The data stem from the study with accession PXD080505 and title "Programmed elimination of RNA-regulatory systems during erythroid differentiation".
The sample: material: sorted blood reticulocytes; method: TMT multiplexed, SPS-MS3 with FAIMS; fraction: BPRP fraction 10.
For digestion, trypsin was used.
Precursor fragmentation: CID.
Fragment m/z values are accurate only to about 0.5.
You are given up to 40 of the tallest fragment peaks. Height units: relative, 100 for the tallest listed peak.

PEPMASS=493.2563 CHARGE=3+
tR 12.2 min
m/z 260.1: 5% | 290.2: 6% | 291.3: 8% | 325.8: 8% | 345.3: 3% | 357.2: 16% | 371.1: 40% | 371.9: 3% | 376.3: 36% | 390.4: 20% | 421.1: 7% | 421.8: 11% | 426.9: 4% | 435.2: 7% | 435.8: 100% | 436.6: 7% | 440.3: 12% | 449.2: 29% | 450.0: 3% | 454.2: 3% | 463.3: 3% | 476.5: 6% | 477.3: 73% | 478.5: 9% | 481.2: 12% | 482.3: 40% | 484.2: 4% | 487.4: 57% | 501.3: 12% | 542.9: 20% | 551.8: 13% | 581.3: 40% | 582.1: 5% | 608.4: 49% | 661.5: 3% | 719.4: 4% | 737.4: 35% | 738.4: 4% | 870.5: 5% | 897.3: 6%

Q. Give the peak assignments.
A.
  376.3 y1
  477.3 y2
  608.4 y3
  737.4 y4
  897.3 y5
  449.2 y5^2
  345.3 b1
  482.3 b2
  581.3 b3
  291.3 b3^2
  371.1 b4^2
  870.5 b5
  435.8 b5^2
  501.3 b6^2
  551.8 b7^2
  719.4 y4-H2O
  440.3 y5-H2O^2
  426.9 b5-H2O^2
  542.9 b7-H2O^2
  487.4 prec-H2O^3
  478.5 y2+i
  738.4 y4+i

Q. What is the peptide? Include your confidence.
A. [TMT6plex]-DHVC[Carbamidomethyl]EMTK[TMT6plex] (confidence 99%)

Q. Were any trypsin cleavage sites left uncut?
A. No missed sites.

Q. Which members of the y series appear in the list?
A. y1, y2, y3, y4 and y5.